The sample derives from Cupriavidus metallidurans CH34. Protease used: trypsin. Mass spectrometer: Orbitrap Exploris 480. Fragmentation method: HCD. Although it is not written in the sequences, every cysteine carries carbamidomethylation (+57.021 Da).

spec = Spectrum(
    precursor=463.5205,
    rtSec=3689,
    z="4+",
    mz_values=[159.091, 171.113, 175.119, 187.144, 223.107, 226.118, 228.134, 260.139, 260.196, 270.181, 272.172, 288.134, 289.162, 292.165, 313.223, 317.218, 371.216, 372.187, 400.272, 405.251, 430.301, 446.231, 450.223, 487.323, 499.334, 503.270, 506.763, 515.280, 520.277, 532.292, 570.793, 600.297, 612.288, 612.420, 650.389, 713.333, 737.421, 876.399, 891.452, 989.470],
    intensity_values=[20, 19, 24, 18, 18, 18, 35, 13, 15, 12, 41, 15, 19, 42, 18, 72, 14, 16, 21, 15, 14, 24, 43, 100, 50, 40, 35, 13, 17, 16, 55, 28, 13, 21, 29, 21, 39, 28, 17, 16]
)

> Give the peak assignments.
| m/z | ion |
|---|---|
| 175.119 | y1 +R |
| 272.172 | y2 +P |
| 400.272 | y3 +K |
| 499.334 | y4 +V |
| 612.420 | y5 +L |
| 532.292 | b4 |
| 450.223 | b7++ +THE |
| 506.763 | b8++ +I |
| 570.793 | b9++ +Q |

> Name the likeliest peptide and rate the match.
RVFETHEIQVLVKPR
Est. probability: 99%

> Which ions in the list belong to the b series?
b4, b7, b8 and b9.

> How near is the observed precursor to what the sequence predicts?
The m/z calculates to 463.5204, so the error is +0.1 ppm.

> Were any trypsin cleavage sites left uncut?
1, namely after R1.

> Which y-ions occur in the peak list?
y1, y2, y3, y4 and y5.